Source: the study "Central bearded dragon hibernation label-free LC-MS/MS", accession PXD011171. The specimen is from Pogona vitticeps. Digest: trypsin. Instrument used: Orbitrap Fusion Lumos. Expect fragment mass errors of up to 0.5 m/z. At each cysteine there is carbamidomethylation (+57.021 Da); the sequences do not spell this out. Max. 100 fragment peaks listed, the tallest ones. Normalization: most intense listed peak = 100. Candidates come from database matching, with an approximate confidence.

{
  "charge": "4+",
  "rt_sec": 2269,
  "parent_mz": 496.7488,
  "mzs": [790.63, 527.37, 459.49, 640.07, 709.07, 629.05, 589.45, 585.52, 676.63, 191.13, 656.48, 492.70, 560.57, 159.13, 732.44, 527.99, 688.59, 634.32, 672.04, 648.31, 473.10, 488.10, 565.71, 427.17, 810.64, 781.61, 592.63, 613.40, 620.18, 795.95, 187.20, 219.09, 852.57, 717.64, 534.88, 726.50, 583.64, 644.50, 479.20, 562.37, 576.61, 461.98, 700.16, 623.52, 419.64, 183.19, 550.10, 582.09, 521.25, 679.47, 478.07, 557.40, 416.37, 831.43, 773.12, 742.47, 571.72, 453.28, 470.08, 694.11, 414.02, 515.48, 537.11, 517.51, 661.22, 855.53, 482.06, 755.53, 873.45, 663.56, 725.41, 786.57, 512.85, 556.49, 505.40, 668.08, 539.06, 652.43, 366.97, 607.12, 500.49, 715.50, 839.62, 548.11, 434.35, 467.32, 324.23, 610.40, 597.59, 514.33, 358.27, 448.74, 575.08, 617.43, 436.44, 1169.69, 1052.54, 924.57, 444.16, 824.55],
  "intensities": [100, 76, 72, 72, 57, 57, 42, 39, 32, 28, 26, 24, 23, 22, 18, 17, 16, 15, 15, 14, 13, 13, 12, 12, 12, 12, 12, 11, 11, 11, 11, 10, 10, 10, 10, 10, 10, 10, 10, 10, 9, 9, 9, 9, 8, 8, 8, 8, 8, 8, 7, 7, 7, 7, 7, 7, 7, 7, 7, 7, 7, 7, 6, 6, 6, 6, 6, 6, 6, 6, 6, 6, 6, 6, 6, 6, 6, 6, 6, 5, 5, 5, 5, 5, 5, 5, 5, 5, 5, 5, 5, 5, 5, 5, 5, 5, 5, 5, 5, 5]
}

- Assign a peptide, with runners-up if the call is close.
  #1 SMSVYCSPAKASRAAVGNK - 99%

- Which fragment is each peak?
  y5 = 488.10, y7 +RA = 715.50, y9 +AS = 873.45, y12 +PAK = 1169.69, y12²⁺ = 585.52, y13²⁺ +S = 629.05, y13³⁺ = 419.64, y14²⁺ +C = 709.07, y14³⁺ = 473.10, y15²⁺ +Y = 790.63, y15³⁺ = 527.37, y16³⁺ +V = 560.57, y17³⁺ +S = 589.45, b2 +SM = 219.09, b18³⁺ = 613.40, y15-H2O²⁺ = 781.61, a2 = 191.13